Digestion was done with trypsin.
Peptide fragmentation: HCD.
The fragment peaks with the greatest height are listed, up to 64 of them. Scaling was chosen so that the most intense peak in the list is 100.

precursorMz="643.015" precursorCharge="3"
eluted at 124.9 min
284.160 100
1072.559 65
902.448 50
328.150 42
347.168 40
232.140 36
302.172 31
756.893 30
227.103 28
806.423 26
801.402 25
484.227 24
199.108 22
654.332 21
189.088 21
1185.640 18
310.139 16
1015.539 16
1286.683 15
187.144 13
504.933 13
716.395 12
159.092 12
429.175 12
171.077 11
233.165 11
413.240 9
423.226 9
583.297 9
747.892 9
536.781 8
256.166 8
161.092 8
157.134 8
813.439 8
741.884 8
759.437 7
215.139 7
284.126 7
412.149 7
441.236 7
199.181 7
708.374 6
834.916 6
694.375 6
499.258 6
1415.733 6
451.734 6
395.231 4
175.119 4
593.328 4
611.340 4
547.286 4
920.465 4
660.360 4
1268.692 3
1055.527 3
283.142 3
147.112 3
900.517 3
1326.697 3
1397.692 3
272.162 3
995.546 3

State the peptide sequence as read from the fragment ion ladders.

The precursor has m/z 643.015 and charge 3+, which gives a neutral mass of 1926.023 Da.

The y series is read from the C-terminus and starts from water plus a proton (19.018):
y1 175.119: +156.101 = R
y2 232.140: +57.021 = G
y3 347.168: +115.028 = tentatively D
y4 484.227: +137.059 = H
y5 583.297: +99.070 = V
y6 654.332: +71.035 = A
y7 801.402: +147.070 = F
y8 902.448: +101.046 = T
y9 1015.539: +113.091 = L/I
y10 1072.559: +57.020 = G
y11 1185.640: +113.081 = L/I
y12 1286.683: +101.043 = T
y13 1415.733: +129.050 = E
The gap from the last y ion to the whole peptide (MH+) is 511.30, which corresponds to a gap, left open

From the N-terminus, the b series, with one proton (1.007) as its origin:
b2 189.088: +188.081 = maybe G + M, or S + T; order not shown
b3 302.172: +113.084 = L/I

Given the precursor mass, the b ion at 302.172 and the y ion at 1415.733 break bonds that are 210.13 apart: maybe L/I + P; order not shown

Combined: [188.081]L[210.13]ETLGLTFAVH[115.028]GR. These steps give only the mass of each gap. L = Leu or Ile.

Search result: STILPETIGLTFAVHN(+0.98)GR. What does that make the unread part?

188.081 Da is ST, whose residues add up to 188.080.
210.13 Da is LP, whose residues add up to 210.137.
115.028 Da is N(+0.98), whose residues add up to 115.027.
Peptide mass: 1926.021 Da (calculated).

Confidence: 99%
Labelled peaks: 161.092 (a2) | 171.077 (b2-H2O) | 175.119 (y1) | 187.144 (int TI-CO) | 189.088 (b2) | 199.108 (int PE-CO) | 215.139 (int TI) | 227.103 (int PE) | 232.140 (y2) | 272.162 (int TIG) | 284.160 (b3-H2O) | 302.172 (b3) | 310.139 (int PET-H2O) | 328.150 (int PET) | 347.168 (y3) | 441.236 (int LPET) | 451.734 (y8²⁺) | 484.227 (y4) | 536.781 (y10²⁺) | 583.297 (y5) | 593.328 (y11²⁺) | 611.340 (int PETIGL) | 654.332 (y6) | 708.374 (y13²⁺) | 747.892 (y14-H2O²⁺) | 756.893 (y14²⁺) | 801.402 (y7) | 813.439 (y15²⁺) | 902.448 (y8) | 1015.539 (y9) | 1055.527 (y10-NH3) | 1072.559 (y10) | 1185.640 (y11) | 1286.683 (y12) | 1415.733 (y13)